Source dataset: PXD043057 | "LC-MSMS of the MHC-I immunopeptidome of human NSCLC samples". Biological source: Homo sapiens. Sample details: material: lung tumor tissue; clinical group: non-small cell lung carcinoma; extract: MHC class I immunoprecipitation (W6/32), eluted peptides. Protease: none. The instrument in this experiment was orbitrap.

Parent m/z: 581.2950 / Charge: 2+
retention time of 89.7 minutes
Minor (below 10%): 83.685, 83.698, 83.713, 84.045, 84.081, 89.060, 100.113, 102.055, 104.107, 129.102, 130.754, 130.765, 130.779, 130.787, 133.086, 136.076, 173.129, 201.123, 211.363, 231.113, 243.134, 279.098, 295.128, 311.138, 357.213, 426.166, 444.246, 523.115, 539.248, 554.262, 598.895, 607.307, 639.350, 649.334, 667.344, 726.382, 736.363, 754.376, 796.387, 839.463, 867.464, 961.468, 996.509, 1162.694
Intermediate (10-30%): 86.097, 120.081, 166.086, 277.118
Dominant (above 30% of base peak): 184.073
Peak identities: Imm-E-H2O at 84.045; Imm-K-NH3 at 84.081; Imm-L/I at 86.097; Imm-E at 102.055; Imm-F at 120.081; Imm-Y at 136.076; y1 at 166.086; a2 at 173.129; b2 at 201.123; y2-H2O at 277.118; y2 at 295.128; int IKD at 357.213; int DYF at 426.166; b4 at 444.246; int DYFL at 539.248; int KDYF at 554.262; b5 at 607.307; a6 at 726.382; b6-H2O at 736.363; b6 at 754.376; a7 at 839.463; b7 at 867.464; y7 at 961.468; b8 at 996.509
Peptide: SIKDYFLEF
Estimated probability: 0.99
Mods: none
Chemical formula: C57H80N10O16
Theoretical neutral mass: 1160.5754 Da
Intensity explained: 45%
Bonds covered: 6 of 8
Protein: Guanine nucleotide-binding protein subunit alpha-13 (GNA13, Q14344)
Residues: 304-312